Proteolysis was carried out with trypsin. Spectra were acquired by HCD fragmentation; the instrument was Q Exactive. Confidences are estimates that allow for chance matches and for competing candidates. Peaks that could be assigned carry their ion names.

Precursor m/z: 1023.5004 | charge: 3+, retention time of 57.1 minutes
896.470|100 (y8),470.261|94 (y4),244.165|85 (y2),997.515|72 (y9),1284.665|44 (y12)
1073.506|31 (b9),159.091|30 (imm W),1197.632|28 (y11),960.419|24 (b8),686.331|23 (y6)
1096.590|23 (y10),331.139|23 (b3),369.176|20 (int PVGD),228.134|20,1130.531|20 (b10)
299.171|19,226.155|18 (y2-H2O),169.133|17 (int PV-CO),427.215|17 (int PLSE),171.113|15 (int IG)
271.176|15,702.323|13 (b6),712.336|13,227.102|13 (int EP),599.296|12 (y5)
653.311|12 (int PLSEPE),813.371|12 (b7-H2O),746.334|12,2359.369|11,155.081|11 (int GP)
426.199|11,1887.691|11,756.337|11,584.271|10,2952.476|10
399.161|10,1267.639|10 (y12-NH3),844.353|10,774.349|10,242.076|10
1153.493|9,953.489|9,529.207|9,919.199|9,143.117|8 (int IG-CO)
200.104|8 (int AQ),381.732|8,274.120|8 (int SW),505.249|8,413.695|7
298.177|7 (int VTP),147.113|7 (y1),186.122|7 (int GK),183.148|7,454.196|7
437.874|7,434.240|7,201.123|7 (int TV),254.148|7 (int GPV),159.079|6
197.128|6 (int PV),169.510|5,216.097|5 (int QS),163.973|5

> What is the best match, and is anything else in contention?
WGSWGKEEIGPVGDSAQSTVTPLSEPEPK, 0.99

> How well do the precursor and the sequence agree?
m/z calculated: 1023.4998. Resulting error: +0.6 ppm.

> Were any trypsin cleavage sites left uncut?
Missed cleavages: 1; C-terminal to K6.

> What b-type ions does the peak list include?
b3, b6, b8, b9 and b10.

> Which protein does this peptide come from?
Protein SGT1 A (MMYC01_204879, A0A175W2N7), residues 354 to 382.